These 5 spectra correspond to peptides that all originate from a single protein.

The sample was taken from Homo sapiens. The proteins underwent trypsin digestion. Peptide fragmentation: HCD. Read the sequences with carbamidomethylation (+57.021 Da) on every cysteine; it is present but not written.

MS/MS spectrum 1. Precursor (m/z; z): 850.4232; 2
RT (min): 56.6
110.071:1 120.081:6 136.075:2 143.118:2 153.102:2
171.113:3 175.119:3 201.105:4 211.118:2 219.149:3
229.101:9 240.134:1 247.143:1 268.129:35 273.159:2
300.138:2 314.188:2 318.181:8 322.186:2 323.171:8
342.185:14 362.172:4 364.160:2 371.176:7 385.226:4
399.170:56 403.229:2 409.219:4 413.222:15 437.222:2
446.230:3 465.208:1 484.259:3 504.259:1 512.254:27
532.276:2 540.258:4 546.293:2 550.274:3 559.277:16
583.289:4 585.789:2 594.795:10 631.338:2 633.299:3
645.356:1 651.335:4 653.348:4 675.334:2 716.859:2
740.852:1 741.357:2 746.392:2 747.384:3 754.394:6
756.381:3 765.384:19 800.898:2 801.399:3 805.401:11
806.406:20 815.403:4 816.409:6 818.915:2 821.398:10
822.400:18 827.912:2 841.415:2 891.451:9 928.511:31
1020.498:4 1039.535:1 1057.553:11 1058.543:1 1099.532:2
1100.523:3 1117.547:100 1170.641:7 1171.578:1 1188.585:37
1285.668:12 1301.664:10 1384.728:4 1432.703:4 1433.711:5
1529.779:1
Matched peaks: {"110.071": "imm H", "120.081": "imm F", "175.119": "y(1)", "201.105": "PM-CO internal", "229.101": "PM internal", "240.134": "a(3)", "268.129": "b(3)", "300.138": "APM internal", "322.186": "y(2)", "342.185": "PML internal", "364.160": "PEH internal", "371.176": "a(4)", "399.170": "b(4)", "409.219": "y(3)", "413.222": "APML internal", "437.222": "y(7)-H2O^2+", "446.230": "y(7)^2+", "465.208": "PEHT internal", "484.259": "a(5)", "512.254": "b(5)", "540.258": "y(4)", "550.274": "y(9)-H2O^2+", "559.277": "y(9)^2+", "583.289": "b(6)", "585.789": "y(10)-H2O^2+", "594.795": "y(10)^2+", "651.335": "y(11)^2+", "653.348": "y(5)", "716.859": "y(12)^2+", "754.394": "y(6)", "756.381": "y(13)-H2O^2+", "765.384": "y(13)^2+", "800.898": "y(14)^2+", "801.399": "y(14)^2+ isotope", "841.415": "p-H2O^2+", "891.451": "y(7)", "1020.498": "y(8)", "1099.532": "y(9)-H2O", "1100.523": "y(9)-NH3", "1117.547": "y(9)", "1188.585": "y(10)", "1301.664": "y(11)", "1432.703": "y(12)", "1433.711": "y(12) isotope", "1529.779": "y(13)"}
Candidates, best first:
#1 [Acetyl]-GAPMLAPEHTLMSFR (confidence 0.99)

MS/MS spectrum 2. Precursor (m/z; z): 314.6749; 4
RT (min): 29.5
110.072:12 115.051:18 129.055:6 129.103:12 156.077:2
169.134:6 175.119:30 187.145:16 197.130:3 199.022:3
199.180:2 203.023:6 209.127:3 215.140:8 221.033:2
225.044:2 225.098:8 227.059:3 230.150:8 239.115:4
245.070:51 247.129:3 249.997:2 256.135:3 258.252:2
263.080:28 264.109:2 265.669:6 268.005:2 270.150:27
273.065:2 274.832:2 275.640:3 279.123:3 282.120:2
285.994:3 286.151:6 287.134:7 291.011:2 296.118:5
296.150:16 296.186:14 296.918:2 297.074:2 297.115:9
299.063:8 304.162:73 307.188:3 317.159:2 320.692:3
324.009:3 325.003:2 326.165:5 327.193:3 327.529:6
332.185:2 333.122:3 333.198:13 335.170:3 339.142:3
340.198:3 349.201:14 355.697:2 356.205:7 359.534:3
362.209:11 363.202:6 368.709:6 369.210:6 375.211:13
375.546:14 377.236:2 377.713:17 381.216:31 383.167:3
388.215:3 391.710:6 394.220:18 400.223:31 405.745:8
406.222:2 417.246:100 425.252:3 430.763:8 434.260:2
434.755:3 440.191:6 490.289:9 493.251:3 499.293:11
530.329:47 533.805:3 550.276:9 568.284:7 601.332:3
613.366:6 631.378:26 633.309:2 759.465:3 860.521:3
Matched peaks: {"110.072": "imm H", "115.051": "b(2)", "175.119": "y(1)", "187.145": "TL-CO internal", "197.130": "TL-H2O internal", "209.127": "y(3)^2+", "215.140": "TL internal", "225.098": "SH internal", "230.150": "TK internal", "239.115": "HT internal", "264.109": "GSH-H2O internal", "265.669": "y(4)^2+", "282.120": "GSH internal", "286.151": "y(2)-H2O", "287.134": "y(2)-NH3", "304.162": "y(2)", "307.188": "y(5)-H2O^2+", "333.198": "y(8)^3+", "339.142": "GGSH internal", "362.209": "y(9)^3+", "381.216": "y(10)^3+", "383.167": "GSHT internal", "400.223": "y(11)^3+", "417.246": "y(3)", "430.763": "y(7)^2+", "490.289": "y(8)-H2O^2+", "499.293": "y(8)^2+", "530.329": "y(4)", "533.805": "y(9)-H2O^2+", "613.366": "y(5)-H2O", "631.378": "y(5)", "759.465": "y(6)", "860.521": "y(7)"}
Candidates, best first:
#1 GGGSHTKTLIER (confidence 0.99)

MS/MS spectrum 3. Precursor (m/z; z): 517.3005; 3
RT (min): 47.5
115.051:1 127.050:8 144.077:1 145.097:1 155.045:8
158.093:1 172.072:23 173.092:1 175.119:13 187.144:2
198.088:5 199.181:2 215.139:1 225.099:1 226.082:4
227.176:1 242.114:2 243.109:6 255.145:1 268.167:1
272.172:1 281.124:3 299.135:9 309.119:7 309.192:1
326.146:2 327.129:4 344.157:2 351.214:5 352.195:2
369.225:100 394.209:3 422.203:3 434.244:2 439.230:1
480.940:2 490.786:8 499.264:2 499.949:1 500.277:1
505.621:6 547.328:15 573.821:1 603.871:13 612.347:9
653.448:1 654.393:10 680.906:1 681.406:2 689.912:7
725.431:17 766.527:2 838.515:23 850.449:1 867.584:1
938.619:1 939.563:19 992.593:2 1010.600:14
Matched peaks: {"144.077": "a(2)", "145.097": "AT-CO internal", "155.045": "b(2)-NH3", "158.093": "y(1)-NH3", "172.072": "b(2)", "173.092": "AT internal", "175.119": "y(1)", "187.144": "TL-CO internal", "199.181": "LL-CO internal", "215.139": "TL internal", "225.099": "b(3)-H2O", "226.082": "b(3)-NH3", "227.176": "LL internal", "243.109": "b(3)", "255.145": "y(2)-NH3", "272.172": "y(2)", "326.146": "b(4)-H2O", "327.129": "b(4)-NH3", "344.157": "b(4)", "351.214": "y(3)-H2O", "352.195": "y(3)-NH3", "369.225": "y(3)", "434.244": "y(7)^2+", "439.230": "b(5)-H2O", "490.786": "y(8)^2+", "499.264": "NLRD internal", "547.328": "y(9)^2+", "603.871": "y(10)^2+", "654.393": "y(11)^2+", "680.906": "y(12)-H2O^2+", "681.406": "y(12)-NH3^2+", "689.912": "y(12)^2+", "850.449": "y(7)-NH3"}
Candidates, best first:
#1 GNATLLLNLRDPPR (confidence 0.99)

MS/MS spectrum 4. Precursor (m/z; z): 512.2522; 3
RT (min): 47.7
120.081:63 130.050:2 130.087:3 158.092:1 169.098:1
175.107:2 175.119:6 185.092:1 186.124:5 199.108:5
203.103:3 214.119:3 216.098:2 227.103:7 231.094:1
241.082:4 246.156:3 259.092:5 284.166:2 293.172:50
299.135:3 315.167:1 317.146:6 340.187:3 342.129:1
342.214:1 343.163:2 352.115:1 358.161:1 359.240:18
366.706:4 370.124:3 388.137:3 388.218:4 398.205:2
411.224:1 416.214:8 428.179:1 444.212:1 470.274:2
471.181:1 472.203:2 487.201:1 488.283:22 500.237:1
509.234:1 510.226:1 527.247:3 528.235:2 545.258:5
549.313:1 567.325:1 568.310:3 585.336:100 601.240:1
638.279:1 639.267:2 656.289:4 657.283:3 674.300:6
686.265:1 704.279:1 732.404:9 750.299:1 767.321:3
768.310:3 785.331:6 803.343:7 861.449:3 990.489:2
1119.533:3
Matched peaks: {"120.081": "imm F", "158.092": "y(1)-NH3", "175.107": "a(2)", "175.119": "y(1)", "185.092": "b(2)-H2O", "186.124": "NV-CO internal", "199.108": "PE-CO internal", "203.103": "b(2)", "214.119": "NV internal", "216.098": "TN internal", "227.103": "PE internal", "241.082": "EE-H2O internal", "246.156": "y(2)", "259.092": "EE internal", "284.166": "y(5)-H2O^2+", "293.172": "y(5)^2+", "299.135": "b(3)-H2O", "315.167": "TNV internal", "317.146": "b(3)", "340.187": "PEL internal", "342.214": "y(3)-NH3", "343.163": "NVE internal", "358.161": "VEE internal", "359.240": "y(3)", "366.706": "y(6)^2+", "370.124": "EEE-H2O internal", "388.137": "EEE internal", "388.218": "a(4)", "398.205": "b(4)-H2O", "411.224": "PELA internal", "416.214": "b(4)", "444.212": "TNVE internal", "470.274": "y(4)-H2O", "472.203": "NVEE internal", "487.201": "VEEE internal", "488.283": "y(4)", "527.247": "b(5)-H2O", "528.235": "b(5)-NH3", "545.258": "b(5)", "567.325": "y(5)-H2O", "568.310": "y(5)-NH3", "585.336": "y(5)", "656.289": "b(6)-H2O", "674.300": "b(6)", "732.404": "y(6)", "785.331": "b(7)-H2O", "803.343": "b(7)", "861.449": "y(7)", "990.489": "y(8)", "1119.533": "y(9)"}
Candidates, best first:
#1 TTNVEEEFPELAR (confidence 0.99)

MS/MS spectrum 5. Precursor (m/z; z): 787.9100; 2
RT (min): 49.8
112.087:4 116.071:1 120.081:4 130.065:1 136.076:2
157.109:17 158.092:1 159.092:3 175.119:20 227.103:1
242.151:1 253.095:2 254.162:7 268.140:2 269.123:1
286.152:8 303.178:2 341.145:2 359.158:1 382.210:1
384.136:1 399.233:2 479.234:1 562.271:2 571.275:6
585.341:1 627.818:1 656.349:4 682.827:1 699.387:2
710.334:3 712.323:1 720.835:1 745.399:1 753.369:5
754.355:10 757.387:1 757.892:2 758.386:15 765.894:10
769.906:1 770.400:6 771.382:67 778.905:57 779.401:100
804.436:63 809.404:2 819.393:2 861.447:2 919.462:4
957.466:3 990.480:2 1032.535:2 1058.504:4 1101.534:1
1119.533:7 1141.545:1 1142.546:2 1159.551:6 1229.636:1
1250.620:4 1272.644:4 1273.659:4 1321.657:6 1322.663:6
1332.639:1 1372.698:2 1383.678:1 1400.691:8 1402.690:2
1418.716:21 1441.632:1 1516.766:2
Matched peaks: {"112.087": "imm R-NH3", "157.109": "y(1)-H2O", "158.092": "y(1)-NH3", "159.092": "imm W", "175.119": "y(1)", "242.151": "LQ internal", "254.162": "b(2)", "286.152": "y(2)-NH3", "303.178": "y(2)", "399.233": "y(3)-NH3", "479.234": "b(8)^2+", "571.275": "b(10)-H2O^2+", "627.818": "b(11)-H2O^2+", "656.349": "b(6)", "753.369": "b(7)-H2O", "754.355": "b(7)-NH3", "771.382": "b(7)", "778.905": "p-H2O^2+", "779.401": "p-NH3^2+", "804.436": "y(6)", "919.462": "y(7)", "957.466": "b(8)", "1032.535": "y(8)", "1058.504": "b(9)", "1141.545": "b(10)-H2O", "1142.546": "b(10)-NH3", "1159.551": "b(10)", "1250.620": "y(10)", "1272.644": "b(11)", "1321.657": "y(11)", "1322.663": "y(11) isotope", "1372.698": "a(12)", "1383.678": "b(12)-NH3", "1400.691": "b(12)", "1418.716": "y(12)"}
Candidates, best first:
#1 RPASMLN[Deamidated]WTTLQR (confidence 0.99)

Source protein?
Glycerophosphodiester phosphodiesterase domain-containing protein 5 (GDPD5, Q8WTR4).

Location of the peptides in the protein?
GAPMLAPEHTLMSFR (235-249), TTNVEEEFPELAR (282-294), RPASMLNWTTLQR (295-307), GNATLLLNLRDPPR (351-364), GGGSHTKTLIER (591-602).

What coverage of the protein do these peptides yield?
Covered: 67 of 605 residues = 11%.